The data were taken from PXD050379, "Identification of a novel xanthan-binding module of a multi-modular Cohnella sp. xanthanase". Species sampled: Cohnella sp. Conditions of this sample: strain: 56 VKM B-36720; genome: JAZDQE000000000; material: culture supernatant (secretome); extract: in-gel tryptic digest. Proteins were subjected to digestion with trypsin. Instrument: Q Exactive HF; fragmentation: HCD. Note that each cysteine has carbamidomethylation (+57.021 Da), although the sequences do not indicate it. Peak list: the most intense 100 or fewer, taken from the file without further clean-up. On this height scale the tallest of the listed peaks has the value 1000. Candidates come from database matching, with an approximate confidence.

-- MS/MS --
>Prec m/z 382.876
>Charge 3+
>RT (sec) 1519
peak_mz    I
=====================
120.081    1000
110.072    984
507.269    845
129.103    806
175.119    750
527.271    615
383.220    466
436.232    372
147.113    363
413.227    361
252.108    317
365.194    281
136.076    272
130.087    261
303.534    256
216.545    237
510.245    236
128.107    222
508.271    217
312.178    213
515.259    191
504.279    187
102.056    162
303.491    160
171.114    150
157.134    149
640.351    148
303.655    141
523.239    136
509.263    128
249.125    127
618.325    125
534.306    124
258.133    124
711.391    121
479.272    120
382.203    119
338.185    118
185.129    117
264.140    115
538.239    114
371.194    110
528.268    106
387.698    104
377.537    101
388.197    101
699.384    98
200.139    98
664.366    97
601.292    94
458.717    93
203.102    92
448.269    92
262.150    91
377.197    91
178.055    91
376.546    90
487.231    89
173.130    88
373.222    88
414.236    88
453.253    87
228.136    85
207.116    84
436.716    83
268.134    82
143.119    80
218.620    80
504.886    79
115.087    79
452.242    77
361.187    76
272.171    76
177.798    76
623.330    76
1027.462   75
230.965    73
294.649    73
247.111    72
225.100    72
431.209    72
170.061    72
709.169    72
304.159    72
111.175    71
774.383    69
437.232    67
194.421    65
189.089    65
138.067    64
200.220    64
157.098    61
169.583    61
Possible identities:
1. HNIAALNTHR [99%]
Elemental formula: C48H79N19O14
Theoretical neutral mass: 1145.6054 Da
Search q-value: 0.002
Residues whose order the peaks leave open: H1-N2
Peak annotations:
110.072: imm H
507.269: b5
175.119: y1
527.271: y4
436.232: b4
413.227: y3
252.108: b2
365.194: b3
510.245: y4-NH3
508.271: b5 isotope
312.178: y2
640.351: y5
509.263: y4-H2O
711.391: y6
479.272: a5
264.140: y4++
377.197: precursor-NH3+++
207.116: y3++
218.620: b4++
623.330: y5-NH3
437.232: b4 isotope